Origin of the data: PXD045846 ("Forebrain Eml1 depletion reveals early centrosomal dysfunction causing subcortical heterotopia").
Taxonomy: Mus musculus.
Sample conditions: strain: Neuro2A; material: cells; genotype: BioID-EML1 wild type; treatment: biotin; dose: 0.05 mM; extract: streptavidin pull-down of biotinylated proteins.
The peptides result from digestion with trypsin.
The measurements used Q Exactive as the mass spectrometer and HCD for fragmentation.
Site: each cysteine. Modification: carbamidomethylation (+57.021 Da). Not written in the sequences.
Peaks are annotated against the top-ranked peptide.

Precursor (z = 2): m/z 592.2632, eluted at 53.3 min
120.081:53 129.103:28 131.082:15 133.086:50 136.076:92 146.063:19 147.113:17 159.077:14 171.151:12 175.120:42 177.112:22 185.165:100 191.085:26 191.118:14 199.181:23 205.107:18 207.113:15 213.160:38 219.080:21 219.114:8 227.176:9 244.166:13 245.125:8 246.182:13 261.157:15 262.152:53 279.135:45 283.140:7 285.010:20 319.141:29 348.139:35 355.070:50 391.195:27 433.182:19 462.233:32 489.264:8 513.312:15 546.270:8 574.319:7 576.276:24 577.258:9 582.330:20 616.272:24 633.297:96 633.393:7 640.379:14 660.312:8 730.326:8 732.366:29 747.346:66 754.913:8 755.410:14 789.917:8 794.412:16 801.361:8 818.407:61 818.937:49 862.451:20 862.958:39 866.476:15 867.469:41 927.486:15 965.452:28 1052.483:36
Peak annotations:
m/z 136.076: imm. Y
m/z 747.346: y6
m/z 120.081: imm. F
m/z 1052.483: y9
m/z 348.139: b3-H2O
m/z 319.141: y2
m/z 965.452: y8
m/z 191.085: a2
m/z 219.080: b2
m/z 433.182: y3
m/z 801.361: y7-NH3
m/z 730.326: y6-NH3
m/z 546.270: y4
m/z 660.312: y5
Ranking:
- MSFASNLNHY | 99%
Modified residues: none
Precursor mass error: -0.8 ppm
Cleavages seen: 7 of 9
From protein: Acetyl-CoA carboxylase 1 (Acaca, Q5SWU9)
Location: 1199-1208
Precursor neutral mass: 1182.512 Da
Termini: one end was not made by the enzyme
Order not shown by the fragments: F3-A4, H9-Y10